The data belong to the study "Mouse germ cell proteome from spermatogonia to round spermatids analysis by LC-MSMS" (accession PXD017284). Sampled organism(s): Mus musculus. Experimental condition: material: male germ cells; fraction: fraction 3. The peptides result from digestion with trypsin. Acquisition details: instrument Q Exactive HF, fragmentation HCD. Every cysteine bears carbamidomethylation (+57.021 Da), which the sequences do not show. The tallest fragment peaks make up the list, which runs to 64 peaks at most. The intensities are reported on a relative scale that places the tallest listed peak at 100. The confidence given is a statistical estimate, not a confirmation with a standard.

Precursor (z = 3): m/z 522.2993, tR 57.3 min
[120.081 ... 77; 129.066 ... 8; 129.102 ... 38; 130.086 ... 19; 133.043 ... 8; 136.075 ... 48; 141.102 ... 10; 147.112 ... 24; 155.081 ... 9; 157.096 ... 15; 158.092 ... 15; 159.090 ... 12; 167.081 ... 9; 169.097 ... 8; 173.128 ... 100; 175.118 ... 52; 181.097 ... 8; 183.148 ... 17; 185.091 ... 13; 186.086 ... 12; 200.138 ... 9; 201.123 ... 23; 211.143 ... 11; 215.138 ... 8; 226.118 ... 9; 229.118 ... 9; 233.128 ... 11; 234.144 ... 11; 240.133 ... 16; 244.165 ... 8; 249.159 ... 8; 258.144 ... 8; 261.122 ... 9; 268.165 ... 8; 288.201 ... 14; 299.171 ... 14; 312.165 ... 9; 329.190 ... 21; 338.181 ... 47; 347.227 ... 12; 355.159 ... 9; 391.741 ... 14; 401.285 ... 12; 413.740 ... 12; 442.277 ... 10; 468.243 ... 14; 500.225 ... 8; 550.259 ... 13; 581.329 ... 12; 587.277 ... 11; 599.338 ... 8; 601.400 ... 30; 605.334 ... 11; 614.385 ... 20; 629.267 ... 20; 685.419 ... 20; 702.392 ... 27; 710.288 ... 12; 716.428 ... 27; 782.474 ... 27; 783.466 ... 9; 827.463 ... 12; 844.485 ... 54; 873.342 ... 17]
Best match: EKDLLPSPAGPILSK (confidence 99%)
Modified residues: none
Elemental formula: C71H121N17O22
Mass error: -7.1 ppm
Backbone bonds with an ion: 8 of 14
Source protein: AF4/FMR2 family member 4 (Aff4, Q9ESC8)
Location: 803-817
Observed mass: 1563.876 Da
Fragment assignments: {"129.102": "y1-H2O+", "130.086": "y1-NH3+", "147.112": "y1+", "234.144": "y2+", "240.133": "b2-H2O+", "258.144": "b2+", "347.227": "y3+", "355.159": "b3-H2O+", "391.741": "y8++", "468.243": "b4-H2O+", "581.329": "b5-H2O+", "599.338": "b5+", "614.385": "y6+", "685.419": "y7+", "782.474": "y8+"}